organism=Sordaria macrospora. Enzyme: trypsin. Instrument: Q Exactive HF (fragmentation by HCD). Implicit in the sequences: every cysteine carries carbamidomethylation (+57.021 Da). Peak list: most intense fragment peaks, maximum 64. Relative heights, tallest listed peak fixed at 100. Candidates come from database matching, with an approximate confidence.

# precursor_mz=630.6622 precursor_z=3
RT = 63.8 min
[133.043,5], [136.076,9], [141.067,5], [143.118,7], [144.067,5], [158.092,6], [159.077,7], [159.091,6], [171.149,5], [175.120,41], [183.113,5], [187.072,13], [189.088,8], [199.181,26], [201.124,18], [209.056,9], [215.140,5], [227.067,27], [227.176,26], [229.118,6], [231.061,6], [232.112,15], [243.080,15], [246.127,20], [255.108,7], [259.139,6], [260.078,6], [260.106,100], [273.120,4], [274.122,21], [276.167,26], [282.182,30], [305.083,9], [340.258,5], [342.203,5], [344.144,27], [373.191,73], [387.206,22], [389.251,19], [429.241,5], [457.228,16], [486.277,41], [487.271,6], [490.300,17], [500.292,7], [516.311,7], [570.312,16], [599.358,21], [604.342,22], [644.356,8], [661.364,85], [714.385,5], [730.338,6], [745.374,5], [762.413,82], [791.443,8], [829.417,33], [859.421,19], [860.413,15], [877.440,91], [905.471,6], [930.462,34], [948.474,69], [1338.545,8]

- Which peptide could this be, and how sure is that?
  VCILLDDIADTGNTITR - 0.99

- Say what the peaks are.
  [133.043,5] immonium C(cam), [136.076,9] ?, [141.067,5] TG-18 internal, [143.118,7] ?, [144.067,5] ?, [158.092,6] y1-17, [159.077,7] TG internal, [159.091,6] ?, [171.149,5] ?, [175.120,41] y1, [183.113,5] ?, [187.072,13] AD internal, [189.088,8] ?, [199.181,26] IL-28 internal, [201.124,18] LD-28 internal, [209.056,9] ?, [215.140,5] TI internal, [227.067,27] ?, [227.176,26] IL internal, [229.118,6] LD internal, [231.061,6] DD internal, [232.112,15] a2, [243.080,15] ?, [246.127,20] CI-28 internal, [255.108,7] TGN-18 internal, [259.139,6] y2-17, [260.078,6] ?, [260.106,100] b2, [273.120,4] TGN internal, [274.122,21] CI internal, [276.167,26] y2, [282.182,30] ?, [305.083,9] ?, [340.258,5] ILL internal, [342.203,5] LLD internal, [344.144,27] LDD internal, [373.191,73] b3, [387.206,22] CIL internal, [389.251,19] y3, [429.241,5] ?, [457.228,16] LLDD internal, [486.277,41] b4, [487.271,6] ?, [490.300,17] y4, [500.292,7] CILL internal, [516.311,7] ?, [570.312,16] ?, [599.358,21] b5, [604.342,22] y5, [644.356,8] ?, [661.364,85] y6, [714.385,5] b6, [730.338,6] ?, [745.374,5] ?, [762.413,82] y7, [791.443,8] ?, [829.417,33] b7, [859.421,19] y8-18, [860.413,15] y8-17, [877.440,91] y8, [905.471,6] ?, [930.462,34] y9-18, [948.474,69] y9, [1338.545,8] ?

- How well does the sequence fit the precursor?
  Calculated m/z 630.6594 implies an error of +4.4 ppm.

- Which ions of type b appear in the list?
  b2, b3, b4, b5, b6 and b7.

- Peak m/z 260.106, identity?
  m/z 260.106 is b2: the first 2 residues (VC), charge 1+.